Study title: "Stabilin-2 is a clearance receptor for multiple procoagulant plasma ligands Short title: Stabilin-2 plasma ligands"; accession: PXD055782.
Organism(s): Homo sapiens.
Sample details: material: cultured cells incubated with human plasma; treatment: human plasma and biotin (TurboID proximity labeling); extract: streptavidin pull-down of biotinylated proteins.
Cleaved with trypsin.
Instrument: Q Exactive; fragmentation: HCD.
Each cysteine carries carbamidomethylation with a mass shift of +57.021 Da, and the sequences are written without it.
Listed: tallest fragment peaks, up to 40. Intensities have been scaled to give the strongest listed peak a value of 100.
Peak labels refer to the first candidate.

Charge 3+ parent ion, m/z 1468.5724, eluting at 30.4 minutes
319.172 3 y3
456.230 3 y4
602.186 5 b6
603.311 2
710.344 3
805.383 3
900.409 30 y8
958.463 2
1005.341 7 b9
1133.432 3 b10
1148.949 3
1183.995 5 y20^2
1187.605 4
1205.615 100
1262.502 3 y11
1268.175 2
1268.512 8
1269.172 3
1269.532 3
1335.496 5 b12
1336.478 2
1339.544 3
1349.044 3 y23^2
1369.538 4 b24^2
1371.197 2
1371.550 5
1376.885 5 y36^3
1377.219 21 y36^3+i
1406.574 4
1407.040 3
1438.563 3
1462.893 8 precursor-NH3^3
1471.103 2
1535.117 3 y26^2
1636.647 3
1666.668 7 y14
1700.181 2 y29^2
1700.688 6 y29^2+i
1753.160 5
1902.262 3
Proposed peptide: CDGGPDCKDKSDEENCAVATCRPDEFQCSDGNCIHGSR
Conf.: very likely
Could also be: -
Molecular formula: C169H263N57O70S6
Calculated mass: 4402.7097 Da
Matched intensity: 42%
Bond coverage: 12 of 37
Protein match: Low-density lipoprotein receptor (LDLR, P01130)
Location: 216-253